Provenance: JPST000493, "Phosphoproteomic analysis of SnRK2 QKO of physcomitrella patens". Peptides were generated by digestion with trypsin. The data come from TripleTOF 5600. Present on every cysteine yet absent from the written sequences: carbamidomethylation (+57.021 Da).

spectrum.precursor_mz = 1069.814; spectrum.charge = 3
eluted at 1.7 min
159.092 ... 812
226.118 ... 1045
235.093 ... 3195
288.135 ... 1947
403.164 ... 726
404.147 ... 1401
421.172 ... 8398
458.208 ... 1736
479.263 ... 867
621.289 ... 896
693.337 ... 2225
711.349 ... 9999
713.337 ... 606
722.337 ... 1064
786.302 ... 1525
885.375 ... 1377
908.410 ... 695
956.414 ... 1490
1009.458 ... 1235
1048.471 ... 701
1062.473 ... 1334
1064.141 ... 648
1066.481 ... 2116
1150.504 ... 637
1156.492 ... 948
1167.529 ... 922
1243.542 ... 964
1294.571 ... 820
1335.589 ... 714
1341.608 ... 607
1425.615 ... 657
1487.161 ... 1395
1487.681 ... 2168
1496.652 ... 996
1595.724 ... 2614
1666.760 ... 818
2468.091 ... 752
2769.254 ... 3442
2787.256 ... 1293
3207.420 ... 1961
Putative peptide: MTPQPGVPAEECGAAVAAESSTGTWTTVWTD
Estimated probability: 99%
Calculated mass: 3206.4172 Da; Share of listed intensity explained: 77%; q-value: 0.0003; Observed mass: 3206.420 Da; Cleavage: one end was not made by the enzyme; Order not fixed by the main ion series: M1-Q4, P5-V7, P8-A14, A18-E19, T27-V28, T30-D31
Explained peaks:
159.092 ... 812 imm. W
226.118 ... 1045 int. PQ
235.093 ... 3195 y2
288.135 ... 1947 int. TW
403.164 ... 726 y3-18
404.147 ... 1401 ?
421.172 ... 8398 y3
458.208 ... 1736 b4
479.263 ... 867 int. PQPGV
621.289 ... 896 y5
693.337 ... 2225 b7-18
711.349 ... 9999 b7
713.337 ... 606 ?
722.337 ... 1064 y6
786.302 ... 1525 ?
885.375 ... 1377 ?
908.410 ... 695 y7
956.414 ... 1490 ?
1009.458 ... 1235 y8
1048.471 ... 701 y9-18
1062.473 ... 1334 ?
1064.141 ... 648 prec-17(3+)
1066.481 ... 2116 y9
1150.504 ... 637 ?
1156.492 ... 948 ?
1167.529 ... 922 y10
1243.542 ... 964 ?
1294.571 ... 820 ?
1335.589 ... 714 ?
1341.608 ... 607 y12
1425.615 ... 657 b14
1487.161 ... 1395 ?
1487.681 ... 2168 ?
1496.652 ... 996 b15
1595.724 ... 2614 b16
1666.760 ... 818 b17
2468.091 ... 752 b25-18
2769.254 ... 3442 b28-18
2787.256 ... 1293 b28
3207.420 ... 1961 prec